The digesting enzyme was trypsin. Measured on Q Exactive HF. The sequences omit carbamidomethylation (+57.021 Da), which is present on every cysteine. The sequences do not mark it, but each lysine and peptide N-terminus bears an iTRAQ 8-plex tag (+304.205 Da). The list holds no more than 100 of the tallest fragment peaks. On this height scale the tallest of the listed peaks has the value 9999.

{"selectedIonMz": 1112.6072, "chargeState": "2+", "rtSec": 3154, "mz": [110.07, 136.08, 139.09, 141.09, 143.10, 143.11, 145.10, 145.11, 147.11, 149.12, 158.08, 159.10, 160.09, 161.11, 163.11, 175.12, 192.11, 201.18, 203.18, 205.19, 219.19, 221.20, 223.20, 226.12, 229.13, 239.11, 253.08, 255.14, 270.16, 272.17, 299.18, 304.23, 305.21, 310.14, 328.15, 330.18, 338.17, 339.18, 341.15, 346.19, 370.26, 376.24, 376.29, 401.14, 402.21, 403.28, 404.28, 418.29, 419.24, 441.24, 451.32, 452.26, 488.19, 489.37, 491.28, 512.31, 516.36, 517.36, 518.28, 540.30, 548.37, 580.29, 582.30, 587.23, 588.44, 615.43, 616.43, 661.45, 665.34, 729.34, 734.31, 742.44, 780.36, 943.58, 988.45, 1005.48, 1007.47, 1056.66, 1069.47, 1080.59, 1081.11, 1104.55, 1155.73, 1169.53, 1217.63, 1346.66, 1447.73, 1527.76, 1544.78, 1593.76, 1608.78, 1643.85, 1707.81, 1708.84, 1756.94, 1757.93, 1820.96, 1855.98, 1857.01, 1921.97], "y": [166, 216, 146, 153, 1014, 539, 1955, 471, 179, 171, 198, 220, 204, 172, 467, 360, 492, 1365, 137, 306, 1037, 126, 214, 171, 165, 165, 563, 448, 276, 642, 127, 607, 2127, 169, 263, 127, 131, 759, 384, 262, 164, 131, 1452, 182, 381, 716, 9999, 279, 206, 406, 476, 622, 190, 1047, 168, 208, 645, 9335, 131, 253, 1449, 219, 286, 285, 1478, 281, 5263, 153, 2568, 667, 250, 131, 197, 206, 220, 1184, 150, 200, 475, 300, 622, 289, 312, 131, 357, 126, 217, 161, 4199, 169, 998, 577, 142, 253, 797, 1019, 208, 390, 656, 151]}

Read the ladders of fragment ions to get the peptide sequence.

The precursor ion at m/z 1112.6072 carries charge 2+, so its neutral mass is 2223.200 Da.

Beginning at water plus a proton (19.018), read the y ions from the C-terminus:
y1 175.12: +156.10 = R
y2 272.17: +97.05 = P
y3 419.24: +147.07 = F
y4 582.30: +163.06 = Y
y5 729.34: +147.04 = M(+15.99)
y? 1069.47: +340.13 = unidentified residues
y? 1608.78: +539.31 = unidentified residues
MH+ exceeds the last y ion by 615.43, corresponding to unidentified residues

From a start of one proton (1.007), the b ions read from the N-terminal end:
b1 404.28: +403.27 = V with the terminal +304.21
b2 517.36: +113.08 = L/I
b3 616.43: +99.07 = V
b? 943.58: +327.15 = unidentified residues
b? 1056.66: +113.08 = L/I
b? 1155.73: +99.07 = V

Putting the steps together: VLV<gap 327.15>LV<gap 340.13>M(ox)YFPR. This is not a full sequence. Any L could be I.

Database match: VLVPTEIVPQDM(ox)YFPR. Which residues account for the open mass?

327.15 Da is PTE, whose residues add up to 327.143.
340.13 Da is PQD, whose residues add up to 340.138.
Its calculated mass is 2223.192 Da, and the precursor gives 2223.200.

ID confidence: 0.99
Matched peaks: 136.08 -> Y immonium, 175.12 -> y1, 226.12 -> PQ internal, 255.14 -> y2-NH3, 272.17 -> y2, 305.21 -> cleaved tag, 310.14 -> PTE-H2O internal, 328.15 -> PTE internal, 341.15 -> PQD internal, 376.29 -> a1, 402.21 -> y3-NH3, 404.28 -> b1, 419.24 -> y3, 441.24 -> PTEI internal, 489.37 -> a2, 517.36 -> b2, 540.30 -> PTEIV internal, 582.30 -> y4, 588.44 -> a3, 616.43 -> b3, 665.34 -> y5-CH4SO, 729.34 -> y5, 780.36 -> y6-CH4SO, 943.58 -> b6, 1005.48 -> y8-CH4SO, 1056.66 -> b7, 1069.47 -> y8, 1104.55 -> y9-CH4SO, 1155.73 -> b8, 1217.63 -> y10-CH4SO, 1544.78 -> y13-CH4SO, 1608.78 -> y13, 1643.85 -> y14-CH4SO, 1707.81 -> y14